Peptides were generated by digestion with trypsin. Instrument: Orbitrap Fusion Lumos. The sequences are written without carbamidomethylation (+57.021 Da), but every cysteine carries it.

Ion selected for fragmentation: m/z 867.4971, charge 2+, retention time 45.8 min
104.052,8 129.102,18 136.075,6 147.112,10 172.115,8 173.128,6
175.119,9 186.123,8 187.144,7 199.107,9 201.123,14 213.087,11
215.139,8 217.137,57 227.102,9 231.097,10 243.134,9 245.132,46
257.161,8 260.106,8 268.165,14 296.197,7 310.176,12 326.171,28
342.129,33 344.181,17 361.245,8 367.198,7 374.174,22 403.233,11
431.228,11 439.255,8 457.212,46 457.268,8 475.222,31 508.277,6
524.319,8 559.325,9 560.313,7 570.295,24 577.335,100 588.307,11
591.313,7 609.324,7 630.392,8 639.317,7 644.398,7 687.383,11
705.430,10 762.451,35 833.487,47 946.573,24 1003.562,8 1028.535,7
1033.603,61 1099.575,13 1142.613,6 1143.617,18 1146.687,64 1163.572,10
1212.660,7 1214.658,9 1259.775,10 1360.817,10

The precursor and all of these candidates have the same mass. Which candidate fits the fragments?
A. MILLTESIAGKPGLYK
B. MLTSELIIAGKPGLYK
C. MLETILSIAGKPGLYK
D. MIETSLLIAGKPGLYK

The answer is C, MLETILSIAGKPGLYK. Ion types: b and y; matched: 9 for A, 8 for B, 16 for C and 13 for D.

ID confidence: confident, 99%
Annotation: 104.052 = immonium M | 129.102 = y1-H2O | 136.075 = immonium Y | 147.112 = y1 | 173.128 = internal LS-CO | 186.123 = internal GK | 187.144 = internal TI-CO | 201.123 = internal LS | 213.087 = internal ET-H2O | 215.139 = internal TI | 217.137 = a2 | 231.097 = internal ET | 243.134 = internal LE | 245.132 = b2 | 257.161 = internal AGK | 268.165 = internal PGL | 310.176 = y2 | 326.171 = internal LET-H2O | 344.181 = internal LET | 374.174 = b3 | 431.228 = internal PGLY | 457.212 = b4-H2O | 457.268 = internal LETI | 475.222 = b4 | 560.313 = y5-NH3 | 570.295 = b5-H2O | 577.335 = y5 | 588.307 = b5 | 630.392 = y12^2+ | 705.430 = y6 | 762.451 = y7 | 833.487 = y8 | 946.573 = y9 | 1033.603 = y10 | 1146.687 = y11 | 1259.775 = y12 | 1360.817 = y13